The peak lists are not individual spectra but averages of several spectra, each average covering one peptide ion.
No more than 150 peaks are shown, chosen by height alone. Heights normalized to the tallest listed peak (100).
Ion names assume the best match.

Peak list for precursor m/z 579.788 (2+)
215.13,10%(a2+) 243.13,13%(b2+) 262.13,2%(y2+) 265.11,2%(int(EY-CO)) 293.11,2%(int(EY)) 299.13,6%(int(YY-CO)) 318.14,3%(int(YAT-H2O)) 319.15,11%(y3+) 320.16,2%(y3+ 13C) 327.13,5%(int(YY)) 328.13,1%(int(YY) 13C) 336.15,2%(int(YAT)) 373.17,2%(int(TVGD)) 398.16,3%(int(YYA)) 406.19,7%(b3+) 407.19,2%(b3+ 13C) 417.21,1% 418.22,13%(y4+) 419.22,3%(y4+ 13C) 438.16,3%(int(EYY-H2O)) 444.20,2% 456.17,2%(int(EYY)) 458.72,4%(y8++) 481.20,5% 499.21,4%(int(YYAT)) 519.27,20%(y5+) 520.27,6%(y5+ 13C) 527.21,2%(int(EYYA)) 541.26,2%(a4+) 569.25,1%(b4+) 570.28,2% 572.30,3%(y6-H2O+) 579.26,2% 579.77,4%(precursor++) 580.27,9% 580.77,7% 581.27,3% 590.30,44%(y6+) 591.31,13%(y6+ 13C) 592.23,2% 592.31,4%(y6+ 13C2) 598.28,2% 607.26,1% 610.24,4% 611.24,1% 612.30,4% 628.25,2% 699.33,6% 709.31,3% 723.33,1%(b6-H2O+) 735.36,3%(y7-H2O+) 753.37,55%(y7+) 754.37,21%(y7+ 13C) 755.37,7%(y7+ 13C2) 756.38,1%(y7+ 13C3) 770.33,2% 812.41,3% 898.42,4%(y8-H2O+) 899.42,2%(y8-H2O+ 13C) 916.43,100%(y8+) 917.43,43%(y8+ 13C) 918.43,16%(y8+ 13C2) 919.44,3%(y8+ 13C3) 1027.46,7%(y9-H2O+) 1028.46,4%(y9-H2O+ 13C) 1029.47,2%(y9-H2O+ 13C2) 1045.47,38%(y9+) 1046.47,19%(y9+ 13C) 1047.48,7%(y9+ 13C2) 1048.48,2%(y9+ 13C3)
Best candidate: IEYYATVGDK
ID confidence: confident, 99%
Calculated mass: 1157.5605 Da | Backbone bonds with an ion: 8 of 9

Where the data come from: The biological material was derived from Zea mays. Precursors were fragmented using CID.